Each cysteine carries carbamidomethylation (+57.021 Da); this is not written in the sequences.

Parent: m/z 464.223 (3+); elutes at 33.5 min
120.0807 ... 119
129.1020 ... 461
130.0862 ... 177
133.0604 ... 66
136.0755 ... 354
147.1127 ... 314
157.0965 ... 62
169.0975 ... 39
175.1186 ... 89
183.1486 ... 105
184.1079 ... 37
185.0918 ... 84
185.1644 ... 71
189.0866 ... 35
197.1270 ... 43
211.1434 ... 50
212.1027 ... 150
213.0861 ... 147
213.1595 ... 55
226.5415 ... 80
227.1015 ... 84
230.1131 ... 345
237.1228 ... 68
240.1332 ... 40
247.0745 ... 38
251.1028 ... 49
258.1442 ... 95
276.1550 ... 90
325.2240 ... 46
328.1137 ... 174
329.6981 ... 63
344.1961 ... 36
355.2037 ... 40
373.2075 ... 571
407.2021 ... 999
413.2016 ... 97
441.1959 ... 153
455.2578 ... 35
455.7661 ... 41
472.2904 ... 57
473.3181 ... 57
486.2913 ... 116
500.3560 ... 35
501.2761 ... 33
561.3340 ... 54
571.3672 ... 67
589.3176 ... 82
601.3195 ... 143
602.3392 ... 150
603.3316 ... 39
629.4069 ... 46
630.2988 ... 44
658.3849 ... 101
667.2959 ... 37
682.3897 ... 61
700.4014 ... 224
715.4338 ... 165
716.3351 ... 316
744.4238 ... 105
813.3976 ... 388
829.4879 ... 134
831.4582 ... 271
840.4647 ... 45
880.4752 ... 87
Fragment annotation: 129.1020 = y1-H2O, 130.0862 = y1-NH3, 136.0755 = Imm-Y, 147.1127 = y1, 247.0745 = b2, 258.1442 = y2-H2O, 276.1550 = y2, 589.3176 = y5, 880.4752 = y7
Assignment: MDTYYKAEIEK
P(correct): 99%
Not ruled out: none close
Molecular formula: C62H95N13O21S
Theoretical neutral mass: 1389.6486 Da
Share of listed intensity explained: 20%
Bond coverage: 5 of 10
Protein match: Geranylgeranyl pyrophosphate synthase (Ferpe_0212, H9UA20)
Protein positions: 337-347
Organism: Fervidobacterium pennivorans
Observed mass: 1389.647 Da
Probable co-eluting peptide: LPDDIPEK, 2+, precursor 463.74. Ions: 211.1434 = b2, 373.2075 = y3, 441.1959 = b4, 486.2913 = y4, 601.3195 = y5, 813.3976 = y7

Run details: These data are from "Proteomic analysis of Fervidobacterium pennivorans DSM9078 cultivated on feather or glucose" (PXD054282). Sample from Fervidobacterium pennivorans DSM 9078. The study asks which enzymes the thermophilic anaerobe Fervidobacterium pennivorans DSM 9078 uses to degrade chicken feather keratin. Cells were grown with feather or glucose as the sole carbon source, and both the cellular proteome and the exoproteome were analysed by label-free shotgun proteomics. Experimental condition: strain: DSM 9078; genome: CP003260. Proteolysis: trypsin. The mass spectrometer was Orbitrap Exploris 480.